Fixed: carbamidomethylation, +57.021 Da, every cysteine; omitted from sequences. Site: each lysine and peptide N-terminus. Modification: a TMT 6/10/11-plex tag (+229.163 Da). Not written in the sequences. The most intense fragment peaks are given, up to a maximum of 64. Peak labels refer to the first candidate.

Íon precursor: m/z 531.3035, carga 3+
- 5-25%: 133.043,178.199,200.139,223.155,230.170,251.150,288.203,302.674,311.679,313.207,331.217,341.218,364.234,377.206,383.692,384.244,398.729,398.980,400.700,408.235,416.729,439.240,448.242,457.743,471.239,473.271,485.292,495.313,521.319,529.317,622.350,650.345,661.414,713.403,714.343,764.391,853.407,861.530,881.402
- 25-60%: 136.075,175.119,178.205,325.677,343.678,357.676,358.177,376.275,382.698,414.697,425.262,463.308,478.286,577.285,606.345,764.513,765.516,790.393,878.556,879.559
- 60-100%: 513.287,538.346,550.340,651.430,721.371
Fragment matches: 175.119 is y1 +R, 288.203 is y2 +L, 425.262 is y3 +H, 538.346 is y4 +L, 651.430 is y5 +L, 764.513 is y6 +L, 878.556 is y7 +N, 377.206 is b1 +M[Oxidation], 448.242 is b2 +A, 577.285 is b3 +E, 714.343 is b4 +H, 357.676 is b4++, 414.697 is b5++ +N, 471.239 is b6++ +L, 408.235 is y3-NH3, 521.319 is y4-NH3, 861.530 is y7-NH3, 384.244 is b2-CH4SO, 513.287 is b3-CH4SO, 650.345 is b4-CH4SO, 764.391 is b5-CH4SO, 341.218 is internal NLL, 364.234 is internal LLH, 230.170 is intact tag
Potential peptides:
1) M[Oxidation]AEHNLLLHLR - confident
Modifications: oxidation on M1; Calculated mass: 1590.8867 Da; Intensity explained: 43%; Backbone bonds with an ion: 10 of 10; Source protein: Endoribonuclease LACTB2 (Lactb2, Q99KR3); Protein positions: 256-266; Neutral mass: 1590.889 Da; Residues whose order the peaks leave open: none
Further peaks fit a co-eluting peptide: TFQDCYSSK, 3+, precursor 531.94. Ions: 376.275 is y1, 463.308 is y2, 478.286 is b2, 550.340 is y3, 606.345 is b3, 713.403 is y4, 721.371 is b4, 881.402 is b5

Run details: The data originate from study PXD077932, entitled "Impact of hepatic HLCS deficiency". Species sampled: Mus musculus. Conditions of this sample: run type: fraction series; material: liver; genotype: Hlcs floxed; time: 24 h fasted; tmt mix: eGFP-injected control and iCre-injected Hlcs liver knockout; fraction: 3. Digestion protease: trypsin. The instrument was Orbitrap Fusion Lumos, and the fragmentation method was HCD.